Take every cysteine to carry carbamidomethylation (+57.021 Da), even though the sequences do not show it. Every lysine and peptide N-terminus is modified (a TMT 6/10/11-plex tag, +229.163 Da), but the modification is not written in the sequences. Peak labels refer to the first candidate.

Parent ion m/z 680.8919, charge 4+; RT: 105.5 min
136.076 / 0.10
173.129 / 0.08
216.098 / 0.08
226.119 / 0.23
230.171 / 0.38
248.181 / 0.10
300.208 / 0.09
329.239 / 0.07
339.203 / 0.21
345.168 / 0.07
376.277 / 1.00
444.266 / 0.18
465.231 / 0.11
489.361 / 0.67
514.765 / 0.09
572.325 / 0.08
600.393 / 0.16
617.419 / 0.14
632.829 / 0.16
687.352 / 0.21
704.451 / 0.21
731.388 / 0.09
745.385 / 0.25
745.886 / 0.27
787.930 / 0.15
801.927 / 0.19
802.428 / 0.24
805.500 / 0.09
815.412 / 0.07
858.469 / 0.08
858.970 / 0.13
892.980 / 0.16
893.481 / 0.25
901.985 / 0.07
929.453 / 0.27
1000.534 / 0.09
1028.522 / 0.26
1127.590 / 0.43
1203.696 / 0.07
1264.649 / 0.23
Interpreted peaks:
  376.277 y1 +K
  489.361 y2 +L
  617.419 y3 +Q
  704.451 y4 +S
  805.500 y5 +T
  329.239 b1 +V
  444.266 b2 +D
  572.325 b3 +Q
  687.352 b4 +D
  815.412 b5 +Q
  929.453 b6 +N
  1028.522 b7 +V
  1127.590 b8 +V
  1264.649 b9 +H
  632.829 b9++
  745.385 b11++ +PQ
  801.927 b12++ +L
  858.469 b13++ +L
  901.985 b14++ +S
  600.393 y3-NH3
  892.980 b14-H2O++
  1000.534 b16-NH3++
  216.098 internal-SQ
  226.119 internal-PQ
  339.203 internal-PQL
  230.171 intact tag
  745.886 b11++ 13C
  802.428 b12++ 13C
  858.970 b13++ 13C
  893.481 b14-H2O++ 13C
Candidate: VDQDQNVVHPQLLSLTSQLK [high, 99%]
Mods: only the fixed ones
Chemical formula: C114[13C]8H204N30[15N]2O37
Precursor error: +4.1 ppm
Share of listed intensity explained: 88%
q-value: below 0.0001
Source protein: Solute carrier family 12 member 5 (Slc12a5, Q91V14)
Position in protein: 703-722
Species: Mus musculus
Order not shown by the fragments: P10-Q11

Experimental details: Origin (species): Mus musculus. Sample details: material: spinal cord, Triton X-100 insoluble fraction; extract: 0.5% Triton X-100 insoluble fraction. Peptides were generated by digestion with trypsin. Analysis was carried out on Orbitrap Fusion Lumos.